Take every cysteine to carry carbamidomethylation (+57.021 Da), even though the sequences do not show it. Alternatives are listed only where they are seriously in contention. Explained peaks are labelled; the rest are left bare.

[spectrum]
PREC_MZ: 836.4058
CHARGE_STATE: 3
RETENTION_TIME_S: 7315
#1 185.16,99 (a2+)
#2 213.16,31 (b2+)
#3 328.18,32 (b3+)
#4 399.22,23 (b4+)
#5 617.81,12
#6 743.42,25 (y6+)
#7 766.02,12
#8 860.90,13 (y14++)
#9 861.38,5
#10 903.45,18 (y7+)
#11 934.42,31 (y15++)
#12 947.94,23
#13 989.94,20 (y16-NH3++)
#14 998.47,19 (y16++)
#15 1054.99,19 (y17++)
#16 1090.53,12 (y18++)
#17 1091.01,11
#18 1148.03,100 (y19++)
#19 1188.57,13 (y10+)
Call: LVDALQFHEEHGEVCPANWKK [90%]
Mods: only the fixed ones | Formula: C112H167N31O33S | Theoretical neutral mass: 2506.2063 Da | Error: -4.3 ppm | Intensity explained: 88% | Neutral mass: 2506.196 Da

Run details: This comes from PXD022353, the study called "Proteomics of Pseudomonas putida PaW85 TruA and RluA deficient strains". Species of origin: Pseudomonas putida KT2440. The sample: strain: PaW85 (KT2440 isogenic); material: whole cells; genotype: rluA deletion; medium: M9 glucose + casamino acids; time: mid-log phase. The protease here was trypsin. Instrument | LTQ Orbitrap XL.